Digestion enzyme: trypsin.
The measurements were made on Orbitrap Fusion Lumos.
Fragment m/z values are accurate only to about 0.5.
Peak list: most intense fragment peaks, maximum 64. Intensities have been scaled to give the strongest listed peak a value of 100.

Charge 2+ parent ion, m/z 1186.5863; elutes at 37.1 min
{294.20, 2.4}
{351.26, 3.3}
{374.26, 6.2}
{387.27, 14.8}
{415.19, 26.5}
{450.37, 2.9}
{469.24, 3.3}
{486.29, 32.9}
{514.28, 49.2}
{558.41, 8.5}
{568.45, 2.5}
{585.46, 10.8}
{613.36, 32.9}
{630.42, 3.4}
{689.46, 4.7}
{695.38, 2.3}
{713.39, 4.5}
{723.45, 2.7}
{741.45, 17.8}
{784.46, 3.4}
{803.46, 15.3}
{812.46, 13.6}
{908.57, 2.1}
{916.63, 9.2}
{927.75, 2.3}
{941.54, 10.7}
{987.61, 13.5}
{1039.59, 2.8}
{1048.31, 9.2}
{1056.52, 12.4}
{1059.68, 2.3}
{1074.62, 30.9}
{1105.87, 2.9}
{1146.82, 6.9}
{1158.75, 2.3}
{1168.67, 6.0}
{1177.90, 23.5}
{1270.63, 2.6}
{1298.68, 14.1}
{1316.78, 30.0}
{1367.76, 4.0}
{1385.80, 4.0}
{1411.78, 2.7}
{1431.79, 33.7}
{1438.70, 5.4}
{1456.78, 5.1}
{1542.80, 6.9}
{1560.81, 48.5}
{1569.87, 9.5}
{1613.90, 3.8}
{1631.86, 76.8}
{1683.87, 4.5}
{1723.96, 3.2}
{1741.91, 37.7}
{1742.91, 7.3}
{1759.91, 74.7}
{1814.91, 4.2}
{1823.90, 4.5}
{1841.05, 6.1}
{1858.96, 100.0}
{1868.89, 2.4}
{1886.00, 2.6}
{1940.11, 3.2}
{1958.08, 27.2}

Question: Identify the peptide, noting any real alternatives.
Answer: YGGHVVQAEDELSAINMALGAAR - very strong, 99%

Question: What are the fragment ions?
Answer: [(374.26, "y4"), (387.27, "a4"), (415.19, "b4"), (469.24, "y5-18"), (486.29, "a5"), (514.28, "b5"), (558.41, "y6"), (585.46, "a6 or y12-18(2+)"), (613.36, "b6"), (689.46, "y7"), (713.39, "a7"), (723.45, "b7-18"), (741.45, "b7"), (784.46, "a8"), (803.46, "y8"), (812.46, "b8"), (916.63, "y9"), (941.54, "b9"), (987.61, "y10"), (1039.59, "b10-17"), (1048.31, "y20(2+)"), (1056.52, "b10"), (1074.62, "y11"), (1168.67, "b11-17"), (1177.90, "precursor-18(2+)"), (1270.63, "a12"), (1298.68, "b12"), (1316.78, "y13"), (1367.76, "b13-18"), (1385.80, "b13"), (1431.79, "y14"), (1438.70, "b14-18"), (1456.78, "b14"), (1542.80, "y15-18"), (1560.81, "y15"), (1569.87, "b15"), (1613.90, "y16-18"), (1631.86, "y16"), (1683.87, "b16"), (1741.91, "y17-18"), (1759.91, "y17"), (1814.91, "b17"), (1841.05, "y18-18"), (1858.96, "y18"), (1868.89, "b18-17"), (1886.00, "b18"), (1940.11, "y19-18"), (1958.08, "y19")]

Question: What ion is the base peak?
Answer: The peak at m/z 1858.96 belongs to y18, i.e. the last 18 residues (VQAEDELSAINMALGAAR), charge 1+.

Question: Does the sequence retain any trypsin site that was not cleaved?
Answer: No, none.

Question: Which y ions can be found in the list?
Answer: y4, y6, y7, y8, y9, y10, y11, y13, y14, y15, y16, y17, y18, y19 and y20.

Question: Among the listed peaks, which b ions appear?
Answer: b4, b5, b6, b7, b8, b9, b10, b12, b13, b14, b15, b16, b17 and b18.